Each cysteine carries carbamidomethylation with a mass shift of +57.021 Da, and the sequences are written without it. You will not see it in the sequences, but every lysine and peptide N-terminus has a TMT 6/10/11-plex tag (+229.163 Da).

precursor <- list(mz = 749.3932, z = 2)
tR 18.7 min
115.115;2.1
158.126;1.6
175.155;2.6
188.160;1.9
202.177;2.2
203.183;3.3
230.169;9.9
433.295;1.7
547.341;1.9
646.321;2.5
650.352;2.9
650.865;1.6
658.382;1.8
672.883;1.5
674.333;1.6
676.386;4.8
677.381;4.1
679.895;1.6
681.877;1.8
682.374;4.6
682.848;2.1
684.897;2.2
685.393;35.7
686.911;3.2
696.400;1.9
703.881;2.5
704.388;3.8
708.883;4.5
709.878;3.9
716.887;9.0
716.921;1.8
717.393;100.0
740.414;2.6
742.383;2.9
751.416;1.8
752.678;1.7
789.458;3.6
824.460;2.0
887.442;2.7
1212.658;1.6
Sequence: M(+15.99)ANM(+15.99)LEGGGK
Match probability: 0.90
Modified residues: oxidation on M1 and oxidation on M4; Theoretical neutral mass: 1496.7733 Da; Precursor error: -1.0 ppm; Explained intensity: 50%; Bonds covered: 4 of 9
Assignments:
tag ion	230.169
y2	433.295
y4	547.341
y5-H2O	658.382
y5	676.386
precursor-CH4SO++	717.393
y6	789.458

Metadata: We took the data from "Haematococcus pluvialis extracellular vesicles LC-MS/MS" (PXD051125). Conditions of this sample: organism: Haematococcus pluvialis; material: extracellular vesicles from culture medium; treatment: high light (350 µmol/m2/s) and sodium acetate (45 mM) stress; extract: exosome protein extraction kit, tryptic peptides; method: TMT labelling, HPLC fractionation, LC-MS/MS. Protease used: trypsin.